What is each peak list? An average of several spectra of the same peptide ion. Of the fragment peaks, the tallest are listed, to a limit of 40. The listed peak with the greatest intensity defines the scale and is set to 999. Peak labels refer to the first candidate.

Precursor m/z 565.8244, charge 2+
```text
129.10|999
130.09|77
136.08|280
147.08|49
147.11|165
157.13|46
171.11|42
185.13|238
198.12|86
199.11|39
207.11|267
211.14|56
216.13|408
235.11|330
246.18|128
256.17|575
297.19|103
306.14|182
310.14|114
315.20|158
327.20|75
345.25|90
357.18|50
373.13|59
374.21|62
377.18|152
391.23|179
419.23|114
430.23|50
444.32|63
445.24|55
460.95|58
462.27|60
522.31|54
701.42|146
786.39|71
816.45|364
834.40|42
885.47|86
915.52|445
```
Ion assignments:
147.11 y1
246.18 y2
345.25 y3
444.32 y4
701.42 y7
816.45 y8
915.52 y9
216.13 b2
315.20 b3
430.23 b4
885.47 b9
129.10 y1-H2O
130.09 y1-NH3
198.12 b2-H2O
199.11 b2-NH3
297.19 b3-H2O
357.18 int(GAEV)
373.13 int(DGAE)
Top hit: SKVDGAEVVVK, confident
Modifications: none
Protein match: NAD(P)H dehydrogenase (quinone) (wrbA, P0A8G6)
Position in protein: 27-37
Protein's organism: Escherichia coli

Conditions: The biological material was derived from Escherichia coli. The experiment used HCD for fragmentation.